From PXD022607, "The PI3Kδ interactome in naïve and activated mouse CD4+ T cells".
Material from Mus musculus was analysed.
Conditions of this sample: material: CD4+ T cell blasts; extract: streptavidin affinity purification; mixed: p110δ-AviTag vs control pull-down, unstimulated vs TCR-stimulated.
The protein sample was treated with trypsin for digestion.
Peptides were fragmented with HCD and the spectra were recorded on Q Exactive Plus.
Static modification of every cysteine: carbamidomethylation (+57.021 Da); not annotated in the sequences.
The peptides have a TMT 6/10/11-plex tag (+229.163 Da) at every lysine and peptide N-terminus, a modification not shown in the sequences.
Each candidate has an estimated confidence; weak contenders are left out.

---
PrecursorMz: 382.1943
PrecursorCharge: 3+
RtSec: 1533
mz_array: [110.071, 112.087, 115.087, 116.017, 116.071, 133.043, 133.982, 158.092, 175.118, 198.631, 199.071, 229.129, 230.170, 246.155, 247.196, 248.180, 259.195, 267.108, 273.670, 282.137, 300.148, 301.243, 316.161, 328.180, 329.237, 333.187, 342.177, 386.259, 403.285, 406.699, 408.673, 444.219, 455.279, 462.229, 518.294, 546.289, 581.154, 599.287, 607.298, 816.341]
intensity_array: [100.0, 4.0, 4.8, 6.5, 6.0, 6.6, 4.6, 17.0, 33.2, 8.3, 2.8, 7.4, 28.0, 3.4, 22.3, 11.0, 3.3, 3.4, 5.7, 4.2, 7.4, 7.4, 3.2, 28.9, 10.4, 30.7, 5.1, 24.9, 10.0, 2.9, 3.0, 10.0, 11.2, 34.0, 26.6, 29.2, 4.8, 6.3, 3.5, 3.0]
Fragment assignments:
* 175.118 = y1 +R
* 246.155 = y2 +A
* 333.187 = y3 +S
* 462.229 = y4 +E
* 599.287 = y5 +H
* 300.148 = y5++
* 816.341 = y7 +GC
* 408.673 = y7++
* 329.237 = b1 +V
* 386.259 = b2 +G
* 546.289 = b3 +C
* 342.177 = b4++ +H
* 406.699 = b5++ +E
* 158.092 = y1-NH3
* 229.129 = y2-NH3
* 316.161 = y3-NH3
* 444.219 = y4-H2O
* 301.243 = a1
* 518.294 = a3
* 267.108 = internal HE
* 110.071 = immonium H
* 112.087 = immonium R-NH3
* 133.043 = immonium C(cam)
* 230.170 = cleaved tag
Potential peptides: {"VGCHESAR": 0.99}
Modifications: only the fixed ones
Explained intensity: 75%
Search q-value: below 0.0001
Order taken from the database: none